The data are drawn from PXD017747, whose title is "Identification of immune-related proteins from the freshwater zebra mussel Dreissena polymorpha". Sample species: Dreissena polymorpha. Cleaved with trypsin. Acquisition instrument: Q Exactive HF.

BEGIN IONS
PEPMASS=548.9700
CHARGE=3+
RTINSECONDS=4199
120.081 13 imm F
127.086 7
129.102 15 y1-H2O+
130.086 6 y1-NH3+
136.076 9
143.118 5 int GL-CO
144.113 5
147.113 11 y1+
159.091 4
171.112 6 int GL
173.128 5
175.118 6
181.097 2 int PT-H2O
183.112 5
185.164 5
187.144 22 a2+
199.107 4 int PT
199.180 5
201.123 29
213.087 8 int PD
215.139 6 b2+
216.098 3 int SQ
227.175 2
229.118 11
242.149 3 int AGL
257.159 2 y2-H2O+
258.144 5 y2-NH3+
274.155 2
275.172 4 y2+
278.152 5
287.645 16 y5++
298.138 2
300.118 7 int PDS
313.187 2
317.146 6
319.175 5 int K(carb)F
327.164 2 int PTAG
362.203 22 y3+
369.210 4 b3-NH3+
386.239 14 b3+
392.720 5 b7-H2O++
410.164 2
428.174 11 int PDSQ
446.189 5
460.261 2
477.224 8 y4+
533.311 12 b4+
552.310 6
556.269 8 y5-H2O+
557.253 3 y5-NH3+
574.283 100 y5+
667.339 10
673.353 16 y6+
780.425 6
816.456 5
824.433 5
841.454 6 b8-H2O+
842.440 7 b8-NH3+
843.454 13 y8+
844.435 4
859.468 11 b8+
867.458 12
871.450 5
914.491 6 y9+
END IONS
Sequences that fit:
1. TIK(carb)FPTAGLVPDSQK: 90%
Molecular formula: C74H121N19O23 | Precursor mass error: -0.1 ppm | Explained intensity: 69% | Cleavages seen: 12 of 14 | Species: Dreissena polymorpha | Precursor neutral mass: 1643.888 Da | Order not fixed by the main ion series: T1-I2, P5-T6